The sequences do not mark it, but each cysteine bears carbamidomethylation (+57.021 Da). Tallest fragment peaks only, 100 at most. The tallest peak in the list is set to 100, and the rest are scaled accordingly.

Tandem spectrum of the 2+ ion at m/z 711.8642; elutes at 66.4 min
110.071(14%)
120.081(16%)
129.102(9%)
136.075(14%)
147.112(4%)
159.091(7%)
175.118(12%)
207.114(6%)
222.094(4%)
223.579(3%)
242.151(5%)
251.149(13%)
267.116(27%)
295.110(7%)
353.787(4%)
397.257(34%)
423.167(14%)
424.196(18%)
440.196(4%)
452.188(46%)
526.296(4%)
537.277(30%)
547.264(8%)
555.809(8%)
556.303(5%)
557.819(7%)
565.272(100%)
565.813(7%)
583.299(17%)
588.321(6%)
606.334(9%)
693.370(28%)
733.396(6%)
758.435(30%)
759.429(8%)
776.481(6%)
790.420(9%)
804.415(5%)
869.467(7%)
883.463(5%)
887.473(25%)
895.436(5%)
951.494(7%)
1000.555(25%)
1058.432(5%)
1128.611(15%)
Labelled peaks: {"immonium Y": 136.08, "immonium W": 159.09, "y1": 175.12, "a2": 267.12, "b2": 295.11, "b3": 423.17, "y9-H2O++": 555.81, "y9-NH3++": 556.30, "y4": 588.32, "y6": 758.44, "y7-H2O": 869.47, "y7": 887.47, "y8": 1000.56, "y9": 1128.61}
Peptide call: MYQLEGLNWLR
How sure: 99%
Formula: C65H99N17O17S
Share of listed intensity explained: 31%
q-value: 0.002
From protein: Chromodomain-helicase-DNA-binding protein 3 (CHD3, Q12873)
Organism: Homo sapiens
Measured neutral mass: 1421.714 Da
Peptide ends: one end was not made by the enzyme
Order taken from the database: M1-Y2, G6-L7, N8-L10

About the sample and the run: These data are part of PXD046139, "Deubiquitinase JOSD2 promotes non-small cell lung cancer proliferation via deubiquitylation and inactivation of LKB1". organism=Homo sapiens. The study asks how the deubiquitinase JOSD2 promotes non-small cell lung cancer growth, and it identifies LKB1 as a substrate whose kinase activity JOSD2 suppresses. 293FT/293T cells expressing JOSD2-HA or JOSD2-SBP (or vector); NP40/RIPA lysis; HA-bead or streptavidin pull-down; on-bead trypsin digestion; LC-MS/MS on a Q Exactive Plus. For digestion, trypsin was used. Instrument used: Q Exactive Plus. Fragmentation used: HCD.